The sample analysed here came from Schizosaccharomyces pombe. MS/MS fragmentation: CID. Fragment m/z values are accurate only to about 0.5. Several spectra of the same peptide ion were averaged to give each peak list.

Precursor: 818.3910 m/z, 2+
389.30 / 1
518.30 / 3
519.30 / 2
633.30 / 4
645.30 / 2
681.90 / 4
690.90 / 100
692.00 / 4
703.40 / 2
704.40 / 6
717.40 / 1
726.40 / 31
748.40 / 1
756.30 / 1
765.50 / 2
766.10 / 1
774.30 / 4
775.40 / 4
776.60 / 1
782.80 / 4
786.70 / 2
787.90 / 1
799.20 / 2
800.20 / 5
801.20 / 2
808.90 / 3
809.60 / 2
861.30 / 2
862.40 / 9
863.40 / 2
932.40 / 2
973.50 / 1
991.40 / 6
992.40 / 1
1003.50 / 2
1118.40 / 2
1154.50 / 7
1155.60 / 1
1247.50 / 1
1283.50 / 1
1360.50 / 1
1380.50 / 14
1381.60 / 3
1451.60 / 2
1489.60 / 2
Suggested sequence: ALAPEYESAADELEK, 99%
Modifications: none | Formula: C71H110N16O28 | Calculated mass: 1634.7675 Da | Backbone bonds with an ion: 12 of 14 | Organism: Schizosaccharomyces pombe | Order taken from the database: P4-E5, L13-E14
Assignments:
389.30 / 1 ?
518.30 / 3 y(4)
519.30 / 2 ?
633.30 / 4 y(5)
645.30 / 2 b(6)
681.90 / 4 y(12)-18(2+)
690.90 / 100 y(12)(2+)
692.00 / 4 ?
703.40 / 2 ?
704.40 / 6 y(6)
717.40 / 1 ?
726.40 / 31 y(13)(2+)
748.40 / 1 ?
756.30 / 1 b(7)-18
765.50 / 2 ?
766.10 / 1 ?
774.30 / 4 b(7)
775.40 / 4 y(7)
776.60 / 1 y(7) M+1
782.80 / 4 y(14)(2+)
786.70 / 2 ?
787.90 / 1 ?
799.20 / 2 ?
800.20 / 5 ?
801.20 / 2 ?
808.90 / 3 ?
809.60 / 2 precursor-18(2+)
861.30 / 2 ?
862.40 / 9 y(8)
863.40 / 2 y(8) M+1
932.40 / 2 b(9)
973.50 / 1 ?
991.40 / 6 y(9)
992.40 / 1 y(9) M+1
1003.50 / 2 b(10)
1118.40 / 2 ?
1154.50 / 7 y(10)
1155.60 / 1 y(10) M+1
1247.50 / 1 b(12)
1283.50 / 1 ?
1360.50 / 1 ?
1380.50 / 14 y(12)
1381.60 / 3 y(12) M+1
1451.60 / 2 ?
1489.60 / 2 b(14)